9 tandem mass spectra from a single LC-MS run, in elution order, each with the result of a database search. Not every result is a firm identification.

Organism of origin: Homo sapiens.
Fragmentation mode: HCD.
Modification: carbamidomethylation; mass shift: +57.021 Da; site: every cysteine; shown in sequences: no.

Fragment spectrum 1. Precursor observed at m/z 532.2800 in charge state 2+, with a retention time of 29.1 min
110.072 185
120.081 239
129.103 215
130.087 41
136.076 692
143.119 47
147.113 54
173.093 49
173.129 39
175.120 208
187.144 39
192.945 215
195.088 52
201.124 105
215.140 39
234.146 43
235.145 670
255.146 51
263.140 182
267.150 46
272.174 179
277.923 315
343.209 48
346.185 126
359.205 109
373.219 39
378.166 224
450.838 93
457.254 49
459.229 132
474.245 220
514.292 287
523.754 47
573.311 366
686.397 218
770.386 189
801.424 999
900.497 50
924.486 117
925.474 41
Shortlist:
1. YVDIVQGNR (secure, 99%)
Modified residues: none
Marked peaks: 136.08 [imm Y], 175.12 [y1], 235.15 [a2], 263.14 [b2], 346.19 [y3], 378.17 [b3], 474.25 [y4], 573.31 [y5], 686.40 [y6], 801.42 [y7], 900.50 [y8]

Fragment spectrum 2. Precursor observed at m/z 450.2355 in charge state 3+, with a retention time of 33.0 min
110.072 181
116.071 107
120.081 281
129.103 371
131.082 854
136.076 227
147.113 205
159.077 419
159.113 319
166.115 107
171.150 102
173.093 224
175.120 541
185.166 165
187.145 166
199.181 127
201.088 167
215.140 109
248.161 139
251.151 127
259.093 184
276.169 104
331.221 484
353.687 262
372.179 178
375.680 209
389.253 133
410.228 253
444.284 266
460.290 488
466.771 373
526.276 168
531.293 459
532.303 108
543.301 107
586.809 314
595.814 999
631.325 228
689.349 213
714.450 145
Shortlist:
1. SAEELIYPDRR (secure, 99%)
Modified residues: none
Marked peaks: 131.08 [a2], 136.08 [imm Y], 159.08 [b2], 166.12 [y2^2+], 173.09 [int(AE-28)], 175.12 [y1], 201.09 [int(AE)], 259.09 [int(EE)], 331.22 [y2], 353.69 [y5^2+], 372.18 [int(EEL)], 410.23 [y6^2+], 466.77 [y7^2+], 526.28 [y4-17], 531.29 [y8^2+], 543.30 [y4], 586.81 [y9-18^2+], 595.81 [y9^2+]

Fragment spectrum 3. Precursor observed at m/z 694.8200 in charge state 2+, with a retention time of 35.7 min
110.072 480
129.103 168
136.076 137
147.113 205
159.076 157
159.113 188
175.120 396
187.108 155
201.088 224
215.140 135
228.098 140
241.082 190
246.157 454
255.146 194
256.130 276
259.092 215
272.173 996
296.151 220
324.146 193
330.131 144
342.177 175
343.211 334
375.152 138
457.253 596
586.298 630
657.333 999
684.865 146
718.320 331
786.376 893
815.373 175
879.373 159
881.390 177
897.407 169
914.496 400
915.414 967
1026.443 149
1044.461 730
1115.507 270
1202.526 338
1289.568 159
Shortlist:
1. VSSAEEEAENAPR (secure, 99%)
Modified residues: none
Marked peaks: 159.08 [int(SA)], 159.11 [a2], 175.12 [y1], 187.11 [b2], 201.09 [int(AE)], 241.08 [int(EE-18)], 255.15 [y2-17], 256.13 [b3-18], 259.09 [int(EE)], 272.17 [y2], 330.13 [int(AEE)], 343.21 [y3], 375.15 [int(SSAE)], 457.25 [y4], 586.30 [y5], 657.33 [y6], 786.38 [y7], 897.41 [y8-18], 915.41 [y8], 1026.44 [y9-18], 1044.46 [y9], 1115.51 [y10], 1202.53 [y11], 1289.57 [y12]

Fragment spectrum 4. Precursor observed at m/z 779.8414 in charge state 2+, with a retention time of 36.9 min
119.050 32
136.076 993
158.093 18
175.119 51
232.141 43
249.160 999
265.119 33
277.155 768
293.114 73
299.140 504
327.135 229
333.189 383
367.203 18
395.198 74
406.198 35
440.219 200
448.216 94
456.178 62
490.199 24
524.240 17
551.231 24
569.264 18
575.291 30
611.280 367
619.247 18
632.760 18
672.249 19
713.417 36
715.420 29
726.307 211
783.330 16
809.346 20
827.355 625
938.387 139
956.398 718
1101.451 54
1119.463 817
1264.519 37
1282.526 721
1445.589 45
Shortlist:
1. LYYYETDYDTGR (secure, 99%)
Modified residues: none
Marked peaks: 136.08 [imm Y], 158.09 [y1-17], 175.12 [y1], 232.14 [y2], 249.16 [a2], 265.12 [int(YE-28)], 277.16 [b2], 293.11 [int(YE)], 299.14 [int(YY-28)], 327.14 [int(YY)], 333.19 [y3], 440.22 [b3], 448.22 [y4], 456.18 [int(YYE)], 490.20 [int(YYY)], 551.23 [y9-18^2+], 611.28 [y5], 632.76 [y10-18^2+], 726.31 [y6], 809.35 [y7-18], 827.36 [y7], 938.39 [y8-18], 956.40 [y8], 1101.45 [y9-18], 1119.46 [y9], 1264.52 [y10-18], 1282.53 [y10], 1445.59 [y11]

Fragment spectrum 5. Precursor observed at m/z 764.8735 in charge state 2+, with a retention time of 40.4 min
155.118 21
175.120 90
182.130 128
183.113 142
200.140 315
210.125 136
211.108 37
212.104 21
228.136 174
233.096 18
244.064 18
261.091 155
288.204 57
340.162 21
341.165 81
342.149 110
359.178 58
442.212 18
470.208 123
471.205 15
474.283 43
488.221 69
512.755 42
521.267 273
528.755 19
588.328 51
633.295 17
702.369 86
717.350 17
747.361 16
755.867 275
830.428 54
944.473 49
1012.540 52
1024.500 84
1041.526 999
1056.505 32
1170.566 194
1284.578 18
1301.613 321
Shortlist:
1. QVMEPNQNNWLR (secure, 99%)
Modified residues: none
Marked peaks: 175.12 [y1], 200.14 [a2], 210.13 [b2-18], 211.11 [b2-17], 212.10 [int(PN)], 228.14 [b2], 233.10 [int(ME-28)], 261.09 [int(ME)], 288.20 [y2], 340.16 [int(PNQ)], 341.17 [b3-18], 342.15 [b3-17], 359.18 [b3], 470.21 [b4-18], 474.28 [y3], 488.22 [b4], 512.76 [y8-17^2+], 521.27 [y8^2+], 588.33 [y4], 702.37 [y5], 755.87 [parent-18^2+], 830.43 [y6], 944.47 [y7], 1024.50 [y8-17], 1041.53 [y8], 1170.57 [y9], 1284.58 [y10-17], 1301.61 [y10]

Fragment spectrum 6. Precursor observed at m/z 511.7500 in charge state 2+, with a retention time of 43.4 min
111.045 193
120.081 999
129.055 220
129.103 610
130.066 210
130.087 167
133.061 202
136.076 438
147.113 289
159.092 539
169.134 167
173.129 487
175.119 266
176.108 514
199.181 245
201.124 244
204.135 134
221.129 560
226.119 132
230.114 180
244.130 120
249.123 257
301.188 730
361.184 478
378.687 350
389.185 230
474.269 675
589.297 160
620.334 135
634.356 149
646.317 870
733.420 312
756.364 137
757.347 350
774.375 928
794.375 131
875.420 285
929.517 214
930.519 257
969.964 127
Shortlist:
1. FTQGDLGER (secure, 99%)
Modified residues: none
Marked peaks: 120.08 [imm F], 175.12 [y1], 221.13 [a2], 230.11 [int(TQ)], 249.12 [b2], 361.18 [y3], 378.69 [y7-18^2+], 474.27 [y4], 589.30 [y5], 646.32 [y6], 756.36 [y7-18], 757.35 [y7-17], 774.38 [y7], 875.42 [y8]

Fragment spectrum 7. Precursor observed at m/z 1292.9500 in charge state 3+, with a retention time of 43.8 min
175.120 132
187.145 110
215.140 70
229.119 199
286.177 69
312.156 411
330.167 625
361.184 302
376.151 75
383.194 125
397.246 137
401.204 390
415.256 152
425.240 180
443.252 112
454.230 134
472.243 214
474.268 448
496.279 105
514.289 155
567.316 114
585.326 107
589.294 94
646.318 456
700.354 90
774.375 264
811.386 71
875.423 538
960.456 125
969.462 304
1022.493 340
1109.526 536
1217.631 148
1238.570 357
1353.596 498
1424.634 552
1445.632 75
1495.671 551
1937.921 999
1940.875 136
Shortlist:
1. TDYDTGRN[Deamidated]IRENLYVKIDTIAADESFTQGDLGER (outside chance, 35%)
2. TDYDTGR[Deamidated]NIRENLYVKIDTIAADESFTQGDLGER (outside chance, 15%)
3. TDYDTGRNIRENLYVKIDTIAADESFTQGDLGER as its M+1 isotope (outside chance, 15%)
4. TDYDTGRNIREN[Deamidated]LYVKIDTIAADESFTQGDLGER (outside chance, 15%)
5. other (outside chance, 20%)
Marked peaks, assuming the first: 175.12 [y1], 187.15 [int(TI-28)], 215.14 [int(TI)], 229.12 [int(N[Deamidated]I)], 286.18 [int(TIA)], 312.16 [int(IDT-18)], 330.17 [int(IDT)], 361.18 [y3], 401.20 [int(DTIA)], 443.25 [int(IDTI)], 474.27 [y4], 589.29 [y5], 646.32 [y6], 774.38 [y7], 875.42 [y8], 960.46 [y18-18^2+], 969.46 [y18^2+], 1022.49 [y9], 1109.53 [y10], 1238.57 [y11], 1353.60 [y12], 1424.63 [y13], 1495.67 [y14], 1937.92 [y18]

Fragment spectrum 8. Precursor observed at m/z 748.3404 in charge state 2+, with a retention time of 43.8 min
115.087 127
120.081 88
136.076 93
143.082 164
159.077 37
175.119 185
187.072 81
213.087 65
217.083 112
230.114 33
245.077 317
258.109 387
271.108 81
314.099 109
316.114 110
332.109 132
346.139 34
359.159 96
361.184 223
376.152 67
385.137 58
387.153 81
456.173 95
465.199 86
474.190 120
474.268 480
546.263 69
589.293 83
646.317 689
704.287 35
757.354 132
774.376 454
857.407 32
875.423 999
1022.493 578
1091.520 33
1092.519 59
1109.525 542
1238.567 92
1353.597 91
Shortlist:
1. AADESFTQGDLGER (secure, 99%)
Modified residues: none
Marked peaks: 115.09 [a2], 120.08 [imm F], 143.08 [b2], 159.08 [int(AD-28)], 175.12 [y1], 187.07 [int(AD)], 217.08 [int(ES)], 230.11 [a3], 245.08 [int(DE)], 258.11 [b3], 314.10 [int(DES-18)], 316.11 [int(ADE)], 332.11 [int(DES)], 359.16 [a4], 361.18 [y3], 387.15 [b4], 456.17 [b5-18], 465.20 [int(ESFT)], 474.27 [y4], 546.26 [y10-18^2+], 589.29 [y5], 646.32 [y6], 704.29 [b7-18], 757.35 [y7-17], 774.38 [y7], 857.41 [y8-18], 875.42 [y8], 1022.49 [y9], 1091.52 [y10-18], 1109.53 [y10], 1238.57 [y11], 1353.60 [y12]

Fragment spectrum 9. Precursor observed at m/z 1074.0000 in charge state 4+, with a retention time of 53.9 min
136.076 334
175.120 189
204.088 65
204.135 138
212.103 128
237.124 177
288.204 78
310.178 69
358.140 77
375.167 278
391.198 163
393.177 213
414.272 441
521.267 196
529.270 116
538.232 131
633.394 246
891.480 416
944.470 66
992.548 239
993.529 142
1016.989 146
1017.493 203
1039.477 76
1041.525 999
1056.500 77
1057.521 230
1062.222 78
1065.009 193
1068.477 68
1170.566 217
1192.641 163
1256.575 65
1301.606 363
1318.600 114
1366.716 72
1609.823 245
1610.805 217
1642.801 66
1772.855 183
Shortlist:
1. [Acetyl]-PNGWEEISGLDENYTPIRTYQVCQVMEPNQNNWLR (uncertain, 60%)
2. other (uncertain, 40%)
Marked peaks: 136.08 [imm Y], 175.12 [y1], 288.20 [y2], 375.17 [int(TYQ-18)], 391.20 [int(YQV)], 393.18 [int(TYQ)], 521.27 [y8^2+], 944.47 [y7], 1041.53 [y8], 1170.57 [y9], 1301.61 [y10]